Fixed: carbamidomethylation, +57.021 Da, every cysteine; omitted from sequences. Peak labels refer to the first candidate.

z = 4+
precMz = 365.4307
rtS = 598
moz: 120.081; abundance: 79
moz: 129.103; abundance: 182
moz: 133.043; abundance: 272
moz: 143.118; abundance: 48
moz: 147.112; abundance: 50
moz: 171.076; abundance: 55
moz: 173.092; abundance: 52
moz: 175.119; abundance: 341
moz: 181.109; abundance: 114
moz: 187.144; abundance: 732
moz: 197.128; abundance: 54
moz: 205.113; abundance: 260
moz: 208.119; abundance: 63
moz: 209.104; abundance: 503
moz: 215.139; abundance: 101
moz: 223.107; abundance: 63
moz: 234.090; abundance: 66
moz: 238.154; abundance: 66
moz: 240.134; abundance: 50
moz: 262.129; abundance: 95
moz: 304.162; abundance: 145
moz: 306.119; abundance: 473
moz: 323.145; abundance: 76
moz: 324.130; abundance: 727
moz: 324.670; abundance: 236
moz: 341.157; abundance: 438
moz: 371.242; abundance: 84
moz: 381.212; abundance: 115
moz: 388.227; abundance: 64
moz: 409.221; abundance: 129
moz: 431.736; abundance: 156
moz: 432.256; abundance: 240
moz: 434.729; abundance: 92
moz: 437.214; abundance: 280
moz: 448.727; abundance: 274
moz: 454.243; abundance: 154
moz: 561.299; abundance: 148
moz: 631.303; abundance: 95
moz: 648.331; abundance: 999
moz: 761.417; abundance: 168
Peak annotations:
m/z 175.12: y1
m/z 304.16: y2
m/z 432.26: y3
m/z 561.30: y4
m/z 648.33: y5
m/z 324.67: y5(2+)
m/z 761.42: y6
m/z 381.21: y6(2+)
m/z 431.74: y7(2+)
m/z 209.10: b2
m/z 324.13: b3
m/z 437.21: b4
m/z 208.12: y3-17(2+)
m/z 631.30: y5-17
m/z 306.12: b3-18
m/z 181.11: a2
m/z 409.22: a4
m/z 187.14: int. TL-28
m/z 197.13: int. TL-18
m/z 215.14: int. TL
m/z 133.04: imm C(cam)
Sequence: HADICTLSEKER
Match confidence: 0.99
Also possible: none found
Modified residues: only the fixed ones
Elemental formula: C59H99N19O22S
Monoisotopic mass: 1457.6933 Da
Bonds covered: 10 of 11
Species: Homo sapiens
Peptide ends: one end was not made by the enzyme

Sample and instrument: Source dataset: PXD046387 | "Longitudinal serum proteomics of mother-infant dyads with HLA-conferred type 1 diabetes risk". Species of origin: Homo sapiens. Sample conditions: material: cord blood serum; clinical group: HLA-conferred type 1 diabetes risk; time: birth. The sample was digested using trypsin. Instrument used: Q Exactive HF. Fragmentation used: HCD.